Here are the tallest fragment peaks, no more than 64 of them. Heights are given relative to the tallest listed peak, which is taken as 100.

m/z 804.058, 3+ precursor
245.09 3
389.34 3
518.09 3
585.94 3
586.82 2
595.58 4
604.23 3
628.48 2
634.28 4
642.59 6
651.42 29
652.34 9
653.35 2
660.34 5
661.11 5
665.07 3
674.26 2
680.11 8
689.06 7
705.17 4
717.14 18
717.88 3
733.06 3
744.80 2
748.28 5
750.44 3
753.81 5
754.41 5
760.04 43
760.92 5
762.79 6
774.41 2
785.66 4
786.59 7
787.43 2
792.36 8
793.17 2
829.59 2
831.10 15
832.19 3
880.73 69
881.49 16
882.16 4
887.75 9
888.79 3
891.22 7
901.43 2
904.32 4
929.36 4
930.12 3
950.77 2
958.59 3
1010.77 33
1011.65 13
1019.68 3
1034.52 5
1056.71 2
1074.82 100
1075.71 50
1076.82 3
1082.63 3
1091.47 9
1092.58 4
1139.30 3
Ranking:
1) TFFAHFPLGSTLGFHVPYQED (confidence 99%)
Modified residues: none
Theoretical neutral mass: 2409.1430 Da
Bonds covered: 8 of 20
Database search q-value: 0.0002
Protein match: Otospiralin (Otos, Q8R448)
Residues: 69-89
Organism: Mus musculus
Observed mass: 2409.152 Da
Order not shown by the fragments: T1-L12, P17-Y18
Fragment assignments: b19++ = 1074.82, b16++ = 880.73, b20+++ = 760.04, b18++ = 1010.77, y5 = 651.42, b19+++ or y13-NH3++ = 717.14, y5 M+1 = 652.34, y7 = 887.75, y9 = 1091.47, b13-H2O++ = 680.11, y8 = 1034.52, y9 M+1 = 1092.58, b20++ = 1139.30, y6 = 750.44, y7 M+1 = 888.79

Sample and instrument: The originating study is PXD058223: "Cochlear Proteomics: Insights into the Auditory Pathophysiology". Organism(s): Mus musculus. Sample details: strain: BALB/c; material: cochlea. The proteins had been digested by trypsin. The spectra come from LTQ Orbitrap Velos, and fragmentation was by CID. Fragment m/z values are accurate only to about 0.5.